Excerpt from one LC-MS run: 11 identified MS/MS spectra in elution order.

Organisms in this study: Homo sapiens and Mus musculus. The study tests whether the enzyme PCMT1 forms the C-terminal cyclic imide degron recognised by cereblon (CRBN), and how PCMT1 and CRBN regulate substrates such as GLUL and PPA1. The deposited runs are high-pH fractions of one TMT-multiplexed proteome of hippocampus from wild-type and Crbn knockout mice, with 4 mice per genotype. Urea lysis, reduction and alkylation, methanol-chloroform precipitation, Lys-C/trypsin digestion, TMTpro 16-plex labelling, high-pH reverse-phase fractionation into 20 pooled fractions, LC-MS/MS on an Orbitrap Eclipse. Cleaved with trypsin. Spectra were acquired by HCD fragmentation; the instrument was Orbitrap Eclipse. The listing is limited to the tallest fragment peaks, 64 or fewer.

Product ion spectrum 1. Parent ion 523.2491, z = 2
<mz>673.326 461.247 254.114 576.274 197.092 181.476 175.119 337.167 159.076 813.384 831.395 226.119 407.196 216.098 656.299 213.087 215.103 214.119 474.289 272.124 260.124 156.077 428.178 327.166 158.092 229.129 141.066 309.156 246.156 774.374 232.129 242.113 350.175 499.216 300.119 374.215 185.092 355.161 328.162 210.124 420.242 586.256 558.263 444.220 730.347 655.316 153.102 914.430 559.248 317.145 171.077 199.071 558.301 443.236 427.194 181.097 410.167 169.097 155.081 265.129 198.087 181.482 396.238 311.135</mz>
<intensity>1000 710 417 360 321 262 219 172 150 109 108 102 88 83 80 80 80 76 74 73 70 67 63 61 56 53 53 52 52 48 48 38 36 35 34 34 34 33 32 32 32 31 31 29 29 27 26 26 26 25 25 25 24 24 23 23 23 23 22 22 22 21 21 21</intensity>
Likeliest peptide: [+42.0106]-ATGTPDSQAR
Match confidence: very high, 99%
Fragment ions:
141.066	int TG-H2O
158.092	y1-NH3
159.076	int TG
175.119	y1
185.092	int PD-CO
197.092	b2-H2O
198.087	int SQ-H2O
213.087	int PD
215.103	b2
216.098	int SQ
229.129	y2-NH3
242.113	int TGT-H2O
246.156	y2
254.114	b3-H2O
260.124	int TGT
272.124	b3
300.119	int PDS
328.162	y6-H2O++
337.167	y6++
355.161	b4-H2O
374.215	y3
407.196	y8-H2O++
428.178	int PDSQ
443.236	y4-H2O
444.220	y4-NH3
461.247	y4
499.216	int PDSQA
558.263	y5-H2O
559.248	y5-NH3
576.274	y5
655.316	y6-H2O
656.299	y6-NH3
673.326	y6
774.374	y7
813.384	y8-H2O
831.395	y8
914.430	y9-H2O

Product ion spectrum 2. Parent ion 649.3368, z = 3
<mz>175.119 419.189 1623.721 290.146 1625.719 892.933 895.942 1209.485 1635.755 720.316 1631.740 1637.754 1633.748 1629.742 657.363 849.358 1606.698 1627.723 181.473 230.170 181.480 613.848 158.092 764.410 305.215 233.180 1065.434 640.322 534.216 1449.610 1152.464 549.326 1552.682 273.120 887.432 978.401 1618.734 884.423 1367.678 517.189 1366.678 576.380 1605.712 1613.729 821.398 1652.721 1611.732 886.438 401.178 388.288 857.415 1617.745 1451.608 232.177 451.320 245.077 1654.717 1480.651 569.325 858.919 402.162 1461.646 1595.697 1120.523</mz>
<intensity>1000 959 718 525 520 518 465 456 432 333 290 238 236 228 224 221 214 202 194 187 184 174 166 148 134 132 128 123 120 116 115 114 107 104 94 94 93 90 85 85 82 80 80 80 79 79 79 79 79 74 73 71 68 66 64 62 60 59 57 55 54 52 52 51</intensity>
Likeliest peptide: [+304.2071]-K[+304.2071]GSSEESVDEDR
Match confidence: very high, 99%
Fragment ions:
158.092	y1-NH3
175.119	y1
245.077	int DE
273.120	y2-NH3
290.146	y2
305.215	cleaved tag
401.178	y3-H2O
402.162	y3-NH3
419.189	y3
517.189	y4-NH3
534.216	y4
549.326	b5++
613.848	b6++
657.363	b7++
720.316	y6
764.410	b9++
849.358	y7
886.438	b11++
978.401	y8
1065.434	y9
1152.464	y10
1209.485	y11

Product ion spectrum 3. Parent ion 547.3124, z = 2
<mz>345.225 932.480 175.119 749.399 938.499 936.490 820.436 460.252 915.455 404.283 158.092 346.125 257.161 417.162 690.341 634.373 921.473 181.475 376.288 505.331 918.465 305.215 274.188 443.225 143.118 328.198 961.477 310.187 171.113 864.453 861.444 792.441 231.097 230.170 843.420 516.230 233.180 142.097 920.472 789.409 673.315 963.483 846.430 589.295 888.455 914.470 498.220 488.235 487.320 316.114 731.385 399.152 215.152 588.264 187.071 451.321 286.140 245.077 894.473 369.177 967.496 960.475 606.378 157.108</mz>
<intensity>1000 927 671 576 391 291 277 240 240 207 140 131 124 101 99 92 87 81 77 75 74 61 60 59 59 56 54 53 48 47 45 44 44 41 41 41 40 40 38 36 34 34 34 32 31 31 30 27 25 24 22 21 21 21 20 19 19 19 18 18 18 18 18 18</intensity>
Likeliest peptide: [+304.2071]-VTEDAVR
Match confidence: very high, 99%
Fragment ions:
143.118	int AV-CO
157.108	y1-H2O
158.092	y1-NH3
171.113	int AV
175.119	y1
187.071	int DA
231.097	int TE
245.077	int ED
257.161	y2-NH3
274.188	y2
286.140	int DAV
305.215	cleaved tag
316.114	int EDA
328.198	y3-NH3
345.225	y3
346.125	int TED
376.288	a1
404.283	b1
417.162	int TEDA
443.225	y4-NH3
460.252	y4
487.320	b2-H2O
505.331	b2
589.295	y5
606.378	a3
634.373	b3
673.315	y6-NH3
690.341	y6
731.385	b4-H2O
749.399	b4
792.441	a5
820.436	b5

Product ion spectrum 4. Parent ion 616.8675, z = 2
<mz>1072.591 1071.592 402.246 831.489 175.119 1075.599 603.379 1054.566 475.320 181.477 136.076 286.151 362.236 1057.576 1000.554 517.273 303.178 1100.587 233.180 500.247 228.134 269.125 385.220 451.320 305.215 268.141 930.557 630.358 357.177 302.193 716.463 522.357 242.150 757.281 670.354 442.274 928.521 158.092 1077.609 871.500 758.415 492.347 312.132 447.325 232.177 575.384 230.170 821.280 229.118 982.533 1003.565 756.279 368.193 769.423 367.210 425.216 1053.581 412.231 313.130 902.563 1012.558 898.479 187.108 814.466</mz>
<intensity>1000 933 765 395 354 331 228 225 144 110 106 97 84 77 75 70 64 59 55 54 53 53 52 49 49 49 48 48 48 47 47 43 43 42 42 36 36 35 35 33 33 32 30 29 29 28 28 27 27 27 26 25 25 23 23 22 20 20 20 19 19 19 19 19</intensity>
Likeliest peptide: [+304.2071]-GLQLDVQR
Match confidence: very high, 99%
Fragment ions:
158.092	y1-NH3
175.119	y1
286.151	y2-NH3
303.178	y2
305.215	cleaved tag
357.177	int QLD
362.236	b1
385.220	y3-NH3
402.246	y3
447.325	a2
475.320	b2
500.247	y4-NH3
517.273	y4
575.384	a3
603.379	b3
630.358	y5
716.463	b4
758.415	y6
814.466	b5-NH3
831.489	b5
871.500	y7
902.563	a6
930.557	b6

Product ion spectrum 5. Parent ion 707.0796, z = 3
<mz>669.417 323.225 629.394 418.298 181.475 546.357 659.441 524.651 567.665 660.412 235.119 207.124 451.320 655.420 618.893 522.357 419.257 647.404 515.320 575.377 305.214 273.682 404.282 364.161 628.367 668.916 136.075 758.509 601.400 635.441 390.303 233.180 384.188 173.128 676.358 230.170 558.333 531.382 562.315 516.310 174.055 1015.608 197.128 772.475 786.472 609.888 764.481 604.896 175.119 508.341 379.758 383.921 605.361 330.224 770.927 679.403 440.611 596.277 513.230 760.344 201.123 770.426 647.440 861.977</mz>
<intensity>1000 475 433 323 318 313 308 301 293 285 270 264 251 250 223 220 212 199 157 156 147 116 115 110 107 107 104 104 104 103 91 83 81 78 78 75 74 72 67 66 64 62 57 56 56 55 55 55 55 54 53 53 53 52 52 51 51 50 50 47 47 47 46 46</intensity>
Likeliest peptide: [+304.2071]-NPLPTGQEITEIAK[+304.2071]
Match confidence: very high, 99%
Fragment ions:
305.214	cleaved tag
419.257	b1
451.320	y1
516.310	b2
522.357	y2
567.665	y13+++
601.400	a3
629.394	b3
635.441	y3
764.481	y4

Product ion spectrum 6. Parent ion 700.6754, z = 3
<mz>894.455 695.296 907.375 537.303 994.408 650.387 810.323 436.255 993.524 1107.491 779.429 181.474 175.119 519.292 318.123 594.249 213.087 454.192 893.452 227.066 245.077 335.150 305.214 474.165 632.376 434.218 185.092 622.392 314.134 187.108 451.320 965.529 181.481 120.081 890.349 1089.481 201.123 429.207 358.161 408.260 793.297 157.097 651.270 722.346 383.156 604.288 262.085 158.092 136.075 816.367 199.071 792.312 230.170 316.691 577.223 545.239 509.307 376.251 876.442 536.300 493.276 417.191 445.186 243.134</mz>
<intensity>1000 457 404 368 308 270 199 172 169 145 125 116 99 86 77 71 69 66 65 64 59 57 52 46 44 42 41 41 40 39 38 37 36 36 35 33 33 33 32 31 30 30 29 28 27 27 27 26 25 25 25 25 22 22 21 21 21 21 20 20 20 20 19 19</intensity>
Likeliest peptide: [+304.2071]-MTIEDVLSPDTC[+57.0215]VC[+57.0215]R
Match confidence: very high, 99%
Fragment ions:
157.097	int SP-CO
158.092	y1-NH3
175.119	y1
185.092	int SP
201.123	int LS
213.087	int PD
227.066	int ED-H2O
243.134	int IE
245.077	int ED
262.085	int TC[+57.0215]
305.214	cleaved tag
314.134	int PDT
318.123	y2-NH3
335.150	y2
358.161	int IED
408.260	a1
417.191	y3-NH3
434.218	y3
436.255	b1
445.186	y7-H2O++
454.192	y7++
474.165	int PDTC[+57.0215]
509.307	a2
519.292	b2-H2O
537.303	b2
545.239	y9-H2O++
577.223	y4-NH3
594.249	y4
622.392	a3
632.376	b3-H2O
650.387	b3
695.296	y5
779.429	b4
792.312	y6-H2O
793.297	y6-NH3
810.323	y6
876.442	b5-H2O
890.349	y7-NH3
894.455	b5
907.375	y7
965.529	a6
993.524	b6
994.408	y8
1089.481	y9-H2O
1107.491	y9

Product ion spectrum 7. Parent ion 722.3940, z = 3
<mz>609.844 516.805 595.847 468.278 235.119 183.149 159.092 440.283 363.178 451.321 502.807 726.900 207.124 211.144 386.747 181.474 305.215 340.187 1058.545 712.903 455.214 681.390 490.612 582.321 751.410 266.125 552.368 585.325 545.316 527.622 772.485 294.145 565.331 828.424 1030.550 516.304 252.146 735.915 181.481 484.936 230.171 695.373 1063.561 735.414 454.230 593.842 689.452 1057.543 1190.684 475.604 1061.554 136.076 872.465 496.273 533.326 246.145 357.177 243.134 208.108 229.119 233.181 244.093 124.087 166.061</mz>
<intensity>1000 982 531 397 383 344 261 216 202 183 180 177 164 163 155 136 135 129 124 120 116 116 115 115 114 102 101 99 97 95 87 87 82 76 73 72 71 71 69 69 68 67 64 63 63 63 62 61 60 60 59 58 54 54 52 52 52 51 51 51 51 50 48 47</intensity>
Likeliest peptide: [+304.2071]-NYVM[+15.9949]IDDISELTK[+304.2071]
Match confidence: high, 90%
Fragment ions:
136.076	immonium Y
305.215	cleaved tag
451.321	y1
552.368	y2
582.321	b2
681.390	b3
828.424	b4

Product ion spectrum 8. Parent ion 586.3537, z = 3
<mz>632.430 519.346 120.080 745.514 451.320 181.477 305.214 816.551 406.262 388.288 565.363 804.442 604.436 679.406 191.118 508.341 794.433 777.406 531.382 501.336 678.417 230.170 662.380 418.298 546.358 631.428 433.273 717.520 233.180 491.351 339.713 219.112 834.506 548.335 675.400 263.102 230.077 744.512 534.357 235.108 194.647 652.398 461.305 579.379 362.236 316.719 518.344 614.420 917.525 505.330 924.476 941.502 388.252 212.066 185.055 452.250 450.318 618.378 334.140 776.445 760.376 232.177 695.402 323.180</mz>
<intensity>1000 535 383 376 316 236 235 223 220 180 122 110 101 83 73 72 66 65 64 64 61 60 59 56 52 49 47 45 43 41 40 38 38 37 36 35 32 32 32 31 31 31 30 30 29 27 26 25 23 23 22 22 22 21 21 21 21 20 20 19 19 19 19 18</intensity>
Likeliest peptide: [+304.2071]-TLLLAFDNNK[+304.2071]
Match confidence: very high, 99%
Fragment ions:
120.080	immonium F
191.118	int AF-CO
219.112	int AF
230.077	int DN
235.108	int FD-CO
263.102	int FD
305.214	cleaved tag
334.140	int AFD
406.262	b1
451.320	y1
491.351	a2
501.336	b2-H2O
519.346	b2
548.335	y2-NH3
565.363	y2
604.436	a3
614.420	b3-H2O
632.430	b3
662.380	y3-NH3
679.406	y3
717.520	a4
745.514	b4
777.406	y4-NH3
794.433	y4
816.551	b5
924.476	y5-NH3
941.502	y5

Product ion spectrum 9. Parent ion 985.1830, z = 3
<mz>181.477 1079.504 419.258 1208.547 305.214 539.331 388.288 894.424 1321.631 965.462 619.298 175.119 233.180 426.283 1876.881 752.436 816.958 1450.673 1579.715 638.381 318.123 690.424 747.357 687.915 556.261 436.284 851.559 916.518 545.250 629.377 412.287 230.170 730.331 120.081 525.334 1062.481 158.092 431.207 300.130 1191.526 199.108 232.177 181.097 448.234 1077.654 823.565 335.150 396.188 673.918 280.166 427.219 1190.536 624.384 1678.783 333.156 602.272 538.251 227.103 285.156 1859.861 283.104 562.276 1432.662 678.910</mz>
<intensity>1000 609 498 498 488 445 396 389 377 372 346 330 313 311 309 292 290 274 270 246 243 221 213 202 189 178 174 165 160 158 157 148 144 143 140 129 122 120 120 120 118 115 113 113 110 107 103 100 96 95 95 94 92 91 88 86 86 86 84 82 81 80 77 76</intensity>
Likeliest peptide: [+304.2071]-NK[+304.2071]PEPTVEEIENAFQGNLC[+57.0215]R
Match confidence: very high, 99%
Fragment ions:
120.081	immonium F
158.092	y1-NH3
175.119	y1
181.097	int PT-H2O
199.108	int PT
227.103	int PE
285.156	int GNL
300.130	int QGN
305.214	cleaved tag
318.123	y2-NH3
333.156	int NAF
335.150	y2
419.258	b1
426.283	b2++
427.219	int EPTV
431.207	y3-NH3
448.234	y3
539.331	b4++
545.250	y4-NH3
556.261	int PTVEE
562.276	y4
602.272	y5-NH3
619.298	y5
629.377	b6-H2O++
638.381	b6++
678.910	b7-H2O++
687.915	b7++
730.331	y6-NH3
747.357	y6
752.436	b8++
816.958	b9++
823.565	a2
851.559	b2
894.424	y7
965.462	y8
1062.481	y9-NH3
1077.654	b4
1079.504	y9
1190.536	y10-H2O
1191.526	y10-NH3
1208.547	y10
1321.631	y11
1432.662	y12-H2O
1450.673	y12
1579.715	y13
1678.783	y14
1859.861	y16-NH3
1876.881	y16

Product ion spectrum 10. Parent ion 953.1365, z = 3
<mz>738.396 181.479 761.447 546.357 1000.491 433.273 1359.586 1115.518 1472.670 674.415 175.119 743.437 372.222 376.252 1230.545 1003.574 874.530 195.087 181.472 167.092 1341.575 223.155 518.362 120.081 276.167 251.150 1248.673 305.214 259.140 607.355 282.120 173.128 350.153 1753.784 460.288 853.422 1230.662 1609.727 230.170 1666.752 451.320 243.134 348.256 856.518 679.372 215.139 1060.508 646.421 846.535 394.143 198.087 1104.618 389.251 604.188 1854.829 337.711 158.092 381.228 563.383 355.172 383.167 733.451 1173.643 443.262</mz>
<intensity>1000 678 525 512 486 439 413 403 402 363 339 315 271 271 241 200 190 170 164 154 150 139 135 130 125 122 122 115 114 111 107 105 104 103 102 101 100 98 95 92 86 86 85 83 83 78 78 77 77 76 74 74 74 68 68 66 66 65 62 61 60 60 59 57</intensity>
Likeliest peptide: [+304.2071]-AGLQSLETSGHLEDDFDMFALTR
Match confidence: very high, 99%
Fragment ions:
120.081	immonium F
158.092	y1-NH3
167.092	int GH-CO
175.119	y1
195.087	int GH
215.139	int LT
223.155	int HL-CO
243.134	int LE
251.150	int HL
259.140	y2-NH3
276.167	y2
282.120	int SGH
305.214	cleaved tag
348.256	a1
350.153	int MFA
372.222	y3-NH3
376.252	b1
383.167	int TSGH
389.251	y3
394.143	int FDM
433.273	b2
443.262	y4-NH3
460.288	y4
518.362	a3
546.357	b3
607.355	y5
646.421	a4
674.415	b4
733.451	a5
738.396	y6
743.437	b5-H2O
761.447	b5
846.535	a6
853.422	y7
856.518	b6-H2O
874.530	b6
1000.491	y8
1003.574	b7
1060.508	b17++
1104.618	b8
1115.518	y9
1173.643	b9-H2O
1230.545	y10
1230.662	b10-H2O
1248.673	b10
1341.575	y11-H2O
1359.586	y11
1472.670	y12
1609.727	y13
1666.752	y14
1753.784	y15
1854.829	y16

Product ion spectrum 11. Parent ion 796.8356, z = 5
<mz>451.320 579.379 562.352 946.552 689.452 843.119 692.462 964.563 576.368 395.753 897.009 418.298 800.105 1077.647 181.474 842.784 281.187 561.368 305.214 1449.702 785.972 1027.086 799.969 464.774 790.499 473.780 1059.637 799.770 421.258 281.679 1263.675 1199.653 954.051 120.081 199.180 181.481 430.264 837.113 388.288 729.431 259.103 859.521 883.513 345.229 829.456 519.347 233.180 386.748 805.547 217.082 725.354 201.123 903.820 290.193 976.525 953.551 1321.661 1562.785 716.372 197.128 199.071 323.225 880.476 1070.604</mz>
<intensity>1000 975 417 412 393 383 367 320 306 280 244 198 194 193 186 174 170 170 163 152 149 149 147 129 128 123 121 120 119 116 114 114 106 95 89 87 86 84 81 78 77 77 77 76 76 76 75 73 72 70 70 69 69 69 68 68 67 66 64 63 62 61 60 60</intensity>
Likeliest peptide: [+304.2071]-LTGLTSSIPEMILGHLFSQEELSGNSELIQK[+304.2071]
Match confidence: high, 90%
Fragment ions:
120.081	immonium F
199.071	int SE-H2O
201.123	int SI
217.082	int SE
259.103	int SGN
281.679	y2-NH3++
290.193	y2++
305.214	cleaved tag
418.298	b1
421.258	int ILGH
451.320	y1
519.347	b2
561.368	y2-H2O
562.352	y2-NH3
576.368	b3
579.379	y2
689.452	b4
692.462	y3
790.499	b5
805.547	y4
859.521	b6-H2O
946.552	b7-H2O
964.563	b7
1059.637	b8-H2O
1077.647	b8